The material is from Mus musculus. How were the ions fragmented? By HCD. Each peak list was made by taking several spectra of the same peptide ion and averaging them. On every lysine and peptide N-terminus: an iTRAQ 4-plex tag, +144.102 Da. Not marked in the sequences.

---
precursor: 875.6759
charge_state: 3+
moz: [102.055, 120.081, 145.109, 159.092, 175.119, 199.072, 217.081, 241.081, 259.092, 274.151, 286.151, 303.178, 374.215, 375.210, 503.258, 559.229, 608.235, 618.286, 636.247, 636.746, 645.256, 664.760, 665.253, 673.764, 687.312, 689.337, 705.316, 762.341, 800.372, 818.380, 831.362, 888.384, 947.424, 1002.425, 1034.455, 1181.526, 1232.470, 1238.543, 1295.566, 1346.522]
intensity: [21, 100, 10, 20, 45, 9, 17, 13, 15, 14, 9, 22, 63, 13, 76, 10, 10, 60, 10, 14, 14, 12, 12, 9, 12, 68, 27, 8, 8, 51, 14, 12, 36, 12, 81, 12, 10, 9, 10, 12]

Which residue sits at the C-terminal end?
Arginine (R).

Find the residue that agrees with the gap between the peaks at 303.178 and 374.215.
The difference is 71.037, which corresponds to alanine (A), residue mass 71.037.

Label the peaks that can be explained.
102.06 = imm E, 120.08 = imm F, 145.11 = tag ion, 159.09 = imm W, 175.12 = y1, 199.07 = internal-SE-H2O, 217.08 = internal-SE, 241.08 = internal-EE-H2O, 259.09 = internal-EE, 274.15 = b1, 286.15 = y2-NH3, 303.18 = y2, 374.22 = y3, 503.26 = b3, 618.29 = b4, 687.31 = b5-H2O, 689.34 = y5, 705.32 = b5, 762.34 = b6, 800.37 = y6-H2O, 818.38 = y6, 831.36 = b7-H3PO4, 888.38 = b8-H3PO4, 947.42 = y7, 1002.43 = b9-H3PO4, 1034.46 = y8, 1181.53 = y9, 1232.47 = b11-H3PO4, 1238.54 = y10, 1295.57 = y11, 1346.52 = b13-H3PO4

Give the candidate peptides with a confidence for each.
{"ETQDSGS(ph)GNDDGGFSEEWEAQR": "very strong, 98%"}